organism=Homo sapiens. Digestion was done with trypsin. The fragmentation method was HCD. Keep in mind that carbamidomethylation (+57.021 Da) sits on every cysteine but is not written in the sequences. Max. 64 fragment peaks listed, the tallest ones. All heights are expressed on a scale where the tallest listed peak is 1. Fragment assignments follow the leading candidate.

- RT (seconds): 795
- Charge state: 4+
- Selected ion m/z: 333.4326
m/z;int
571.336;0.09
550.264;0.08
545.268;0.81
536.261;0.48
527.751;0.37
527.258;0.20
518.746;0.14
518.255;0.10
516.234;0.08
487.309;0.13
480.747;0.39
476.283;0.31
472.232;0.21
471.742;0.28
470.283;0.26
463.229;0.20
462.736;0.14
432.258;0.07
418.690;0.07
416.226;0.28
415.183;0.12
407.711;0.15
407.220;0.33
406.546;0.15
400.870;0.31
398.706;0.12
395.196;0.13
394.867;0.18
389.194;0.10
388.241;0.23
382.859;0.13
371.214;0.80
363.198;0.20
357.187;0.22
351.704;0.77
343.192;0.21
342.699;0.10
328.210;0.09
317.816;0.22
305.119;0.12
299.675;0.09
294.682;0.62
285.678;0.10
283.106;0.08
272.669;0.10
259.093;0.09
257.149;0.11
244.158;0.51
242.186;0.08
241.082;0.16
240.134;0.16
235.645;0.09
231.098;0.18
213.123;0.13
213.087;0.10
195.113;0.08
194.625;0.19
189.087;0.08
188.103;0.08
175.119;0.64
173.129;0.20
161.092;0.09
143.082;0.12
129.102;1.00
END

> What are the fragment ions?
175.12 y1 +R, 388.24 y3 +GR, 194.63 y3²⁺, 487.31 y4 +V, 244.16 y4²⁺, 294.68 y5²⁺ +T, 351.70 y6²⁺ +N, 416.23 y7²⁺ +E, 480.75 y8²⁺ +E, 545.27 y9²⁺ +E, 406.55 y10³⁺ +K, 242.19 b2 +LK, 371.21 y3-NH3, 470.28 y4-NH3, 235.65 y4-NH3²⁺, 571.34 y5-NH3, 285.68 y5-H2O²⁺, 342.70 y6-H2O²⁺, 343.19 y6-NH3²⁺, 407.22 y7-H2O²⁺, 407.71 y7-NH3²⁺, 471.74 y8-H2O²⁺, 536.26 y9-H2O²⁺, 231.10 internal EE-CO, 241.08 internal EE-H2O, 259.09 internal EE

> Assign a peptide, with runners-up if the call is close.
  LKEEENTVGRR | 0.99

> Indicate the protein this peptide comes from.
Fructosamine-3-kinase (FN3K, Q9H479), residues 121 to 131.